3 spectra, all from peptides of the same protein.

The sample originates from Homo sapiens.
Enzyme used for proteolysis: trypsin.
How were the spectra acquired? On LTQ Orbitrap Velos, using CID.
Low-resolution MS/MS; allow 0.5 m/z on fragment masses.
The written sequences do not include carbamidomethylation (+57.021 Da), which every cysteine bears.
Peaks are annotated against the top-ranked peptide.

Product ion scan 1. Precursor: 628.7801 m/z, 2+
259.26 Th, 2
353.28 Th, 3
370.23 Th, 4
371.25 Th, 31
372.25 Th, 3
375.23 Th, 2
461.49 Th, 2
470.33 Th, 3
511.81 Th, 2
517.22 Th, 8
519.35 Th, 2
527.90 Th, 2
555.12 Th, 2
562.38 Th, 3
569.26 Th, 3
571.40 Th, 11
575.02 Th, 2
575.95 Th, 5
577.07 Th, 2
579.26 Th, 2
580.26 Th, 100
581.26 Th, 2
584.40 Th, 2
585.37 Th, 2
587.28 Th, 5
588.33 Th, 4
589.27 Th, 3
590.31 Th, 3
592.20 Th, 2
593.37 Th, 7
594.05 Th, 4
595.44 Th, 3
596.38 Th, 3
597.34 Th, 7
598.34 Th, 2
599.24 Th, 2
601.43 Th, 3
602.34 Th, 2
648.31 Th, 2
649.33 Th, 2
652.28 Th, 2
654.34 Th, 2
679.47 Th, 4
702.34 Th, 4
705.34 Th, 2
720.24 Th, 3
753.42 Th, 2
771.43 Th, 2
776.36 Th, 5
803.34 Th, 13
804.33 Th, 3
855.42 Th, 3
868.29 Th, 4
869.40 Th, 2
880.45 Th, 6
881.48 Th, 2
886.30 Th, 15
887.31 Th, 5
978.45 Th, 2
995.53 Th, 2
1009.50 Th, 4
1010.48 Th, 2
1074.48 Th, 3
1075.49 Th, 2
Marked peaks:
* 353.28 = y2-H2O
* 371.25 = y2
* 372.25 = y2 iso1
* 569.26 = y4-H2O
* 571.40 = y9(2+)
* 587.28 = y4
* 652.28 = b6-H2O
* 702.34 = y5
* 803.34 = y6
* 804.33 = y6 iso1
* 868.29 = b8-H2O
* 886.30 = b8
* 887.31 = b8 iso1
Best candidate: DSDK[Label:13C(6)15N(2)]TDTDWR[Label:13C(6)15N(4)]
Conf.: 0.99

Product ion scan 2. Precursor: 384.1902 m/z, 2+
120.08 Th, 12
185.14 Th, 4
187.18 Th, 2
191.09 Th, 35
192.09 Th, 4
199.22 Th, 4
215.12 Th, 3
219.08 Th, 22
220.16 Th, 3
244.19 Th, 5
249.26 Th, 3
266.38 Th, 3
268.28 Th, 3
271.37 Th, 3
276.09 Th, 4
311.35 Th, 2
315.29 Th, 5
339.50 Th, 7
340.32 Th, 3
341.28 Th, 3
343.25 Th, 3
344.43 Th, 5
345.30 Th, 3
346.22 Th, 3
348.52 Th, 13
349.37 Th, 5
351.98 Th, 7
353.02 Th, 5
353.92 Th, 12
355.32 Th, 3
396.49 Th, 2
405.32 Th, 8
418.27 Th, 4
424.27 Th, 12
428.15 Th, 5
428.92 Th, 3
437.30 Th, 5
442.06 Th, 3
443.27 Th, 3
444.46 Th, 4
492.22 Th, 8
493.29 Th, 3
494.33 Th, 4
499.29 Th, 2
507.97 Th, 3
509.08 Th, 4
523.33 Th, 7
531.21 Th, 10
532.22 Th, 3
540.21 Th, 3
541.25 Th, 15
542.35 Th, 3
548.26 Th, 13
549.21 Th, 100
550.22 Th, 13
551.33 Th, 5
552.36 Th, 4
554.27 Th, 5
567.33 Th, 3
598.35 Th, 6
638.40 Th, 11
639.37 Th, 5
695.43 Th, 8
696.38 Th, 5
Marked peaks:
* 120.08 = imm. F
* 185.14 = y1
* 191.09 = a2
* 219.08 = b2
* 276.09 = b3
* 405.32 = y3
* 492.22 = y4
* 493.29 = y4 iso1
* 531.21 = y5-H2O
* 549.21 = y5
* 550.22 = y5 iso1
Best candidate: AFGSGYR[Label:13C(6)15N(4)]
Conf.: 0.99

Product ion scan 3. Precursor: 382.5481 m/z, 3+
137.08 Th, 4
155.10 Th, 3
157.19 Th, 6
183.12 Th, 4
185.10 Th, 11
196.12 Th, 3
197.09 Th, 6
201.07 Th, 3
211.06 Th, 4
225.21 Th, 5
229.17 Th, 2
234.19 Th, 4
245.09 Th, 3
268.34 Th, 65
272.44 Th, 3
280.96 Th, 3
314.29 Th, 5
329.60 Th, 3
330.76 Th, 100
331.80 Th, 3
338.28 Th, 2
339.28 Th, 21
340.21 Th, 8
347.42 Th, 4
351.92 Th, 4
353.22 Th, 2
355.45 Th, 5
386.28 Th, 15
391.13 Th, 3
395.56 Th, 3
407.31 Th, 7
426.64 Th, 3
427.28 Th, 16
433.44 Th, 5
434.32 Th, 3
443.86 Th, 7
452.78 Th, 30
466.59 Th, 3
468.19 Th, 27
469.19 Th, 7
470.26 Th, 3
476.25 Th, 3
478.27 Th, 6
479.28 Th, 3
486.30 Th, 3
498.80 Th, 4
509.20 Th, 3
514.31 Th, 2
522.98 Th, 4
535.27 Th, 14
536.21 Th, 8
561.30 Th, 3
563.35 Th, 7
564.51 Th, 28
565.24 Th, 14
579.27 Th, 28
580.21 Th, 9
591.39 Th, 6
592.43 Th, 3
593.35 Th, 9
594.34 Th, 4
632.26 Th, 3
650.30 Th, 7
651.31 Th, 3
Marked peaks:
* 185.10 = y1
* 314.29 = y2
* 330.76 = y5(2+)
* 339.28 = b3-H2O
* 386.28 = y6-H2O(2+)
* 427.28 = y3
* 452.78 = y7(2+)
* 468.19 = b4-H2O
* 469.19 = b4-H2O iso1
* 486.30 = b4
* 563.35 = y4
* 565.24 = b5-H2O
Best candidate: QLDEPK[Label:13C(6)15N(2)]LER[Label:13C(6)15N(4)]
Conf.: 0.99

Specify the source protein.
Eukaryotic translation initiation factor 4B (EIF4B, P23588).

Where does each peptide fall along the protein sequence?
DSDKTDTDWR (191-200), AFGSGYR (280-286), QLDEPKLER (390-398).

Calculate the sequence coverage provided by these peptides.
Residue count: 26 covered of 611 total (4%).